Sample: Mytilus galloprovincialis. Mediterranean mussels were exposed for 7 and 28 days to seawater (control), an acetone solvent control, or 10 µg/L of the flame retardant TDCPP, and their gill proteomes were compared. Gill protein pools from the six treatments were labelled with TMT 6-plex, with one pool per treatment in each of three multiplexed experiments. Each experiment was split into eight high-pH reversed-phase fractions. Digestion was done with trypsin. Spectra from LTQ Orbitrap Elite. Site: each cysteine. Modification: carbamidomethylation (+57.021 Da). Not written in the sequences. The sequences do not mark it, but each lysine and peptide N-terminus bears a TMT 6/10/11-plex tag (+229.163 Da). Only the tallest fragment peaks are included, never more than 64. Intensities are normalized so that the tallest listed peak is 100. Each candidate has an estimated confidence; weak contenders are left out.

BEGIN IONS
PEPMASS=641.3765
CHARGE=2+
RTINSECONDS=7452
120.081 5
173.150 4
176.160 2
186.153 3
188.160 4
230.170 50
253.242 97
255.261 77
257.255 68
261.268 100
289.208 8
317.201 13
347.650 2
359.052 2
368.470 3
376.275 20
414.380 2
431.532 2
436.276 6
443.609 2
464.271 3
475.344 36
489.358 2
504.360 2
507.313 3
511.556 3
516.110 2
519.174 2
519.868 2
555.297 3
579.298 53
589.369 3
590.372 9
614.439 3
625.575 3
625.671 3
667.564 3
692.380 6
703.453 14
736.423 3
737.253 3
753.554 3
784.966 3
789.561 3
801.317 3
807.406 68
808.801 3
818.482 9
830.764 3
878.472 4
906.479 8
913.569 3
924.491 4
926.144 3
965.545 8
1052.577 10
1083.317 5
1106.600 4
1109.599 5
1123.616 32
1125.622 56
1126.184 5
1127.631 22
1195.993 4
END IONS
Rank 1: SFDIDVK
Est. probability: 0.99
Other possibilities: none
Molecular formula: C53[13C]8H98N10[15N]2O17 | Monoisotopic mass: 1280.7382 Da | Backbone bonds with an ion: 6 of 6 | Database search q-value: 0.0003 | Source protein: Poly [ADP-ribose] polymerase (MGAL_10B072802, A0A8B6CNC1) | Residues: 202-208 | Order taken from the database: none
Peak annotations: y1 = 376.275; y2 = 475.344; y3 = 590.372; y4 = 703.453; y5 = 818.482; y6 = 965.545; b1 = 317.201; b2 = 464.271; b3 = 579.298; b4 = 692.380; b5 = 807.406; b6 = 906.479; a1 = 289.208; a2 = 436.276; F immonium = 120.081; cleaved tag = 230.170